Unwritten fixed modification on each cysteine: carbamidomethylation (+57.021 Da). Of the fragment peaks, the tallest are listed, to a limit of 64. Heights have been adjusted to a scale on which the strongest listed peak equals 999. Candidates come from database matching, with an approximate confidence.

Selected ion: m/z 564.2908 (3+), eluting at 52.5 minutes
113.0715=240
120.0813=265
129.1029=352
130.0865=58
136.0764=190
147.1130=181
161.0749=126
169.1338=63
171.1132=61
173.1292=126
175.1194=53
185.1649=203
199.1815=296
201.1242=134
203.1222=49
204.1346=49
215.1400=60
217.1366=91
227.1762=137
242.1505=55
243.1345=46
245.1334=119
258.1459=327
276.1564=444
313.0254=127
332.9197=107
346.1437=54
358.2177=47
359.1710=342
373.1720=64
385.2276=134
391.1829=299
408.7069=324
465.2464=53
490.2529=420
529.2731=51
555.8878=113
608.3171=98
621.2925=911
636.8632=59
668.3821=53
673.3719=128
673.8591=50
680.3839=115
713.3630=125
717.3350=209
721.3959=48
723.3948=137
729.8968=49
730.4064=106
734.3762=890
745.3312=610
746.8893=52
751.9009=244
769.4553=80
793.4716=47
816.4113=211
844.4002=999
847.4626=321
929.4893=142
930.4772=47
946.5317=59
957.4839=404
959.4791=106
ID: GMDDRGIVILMVDEK
Confidence in the match: almost certain, 99%
Alternative assignments: none
Modifications: none
Theoretical neutral mass: 1689.8430 Da
Mass error: +4.5 ppm
Intensity explained: 65%
Bond coverage: 9 of 14
Source protein: Exosome RNA helicase MTR4 (MTREX, P42285)
Location: 528-542
Species: Homo sapiens
Measured neutral mass: 1689.851 Da
Peaks accounted for: {"147.11": "y1", "276.16": "y2", "391.18": "y3", "490.25": "y4", "621.29": "y5", "734.38": "y6", "847.46": "y7", "946.53": "y8", "751.90": "y13 2+", "745.33": "b7", "373.17": "b7 2+", "844.40": "b8", "957.48": "b9", "129.10": "y1-H2O", "130.09": "y1-NH3", "258.15": "y2-H2O", "161.07": "a2", "717.34": "a7", "929.49": "a9", "171.11": "internal GI", "199.18": "internal IL-CO", "217.14": "internal LM-CO", "227.18": "internal IL", "245.13": "internal LM", "346.14": "internal MVD", "358.22": "internal ILM"}

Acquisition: Sample: Homo sapiens. Digestion was done with trypsin. Fragmentation technique: HCD.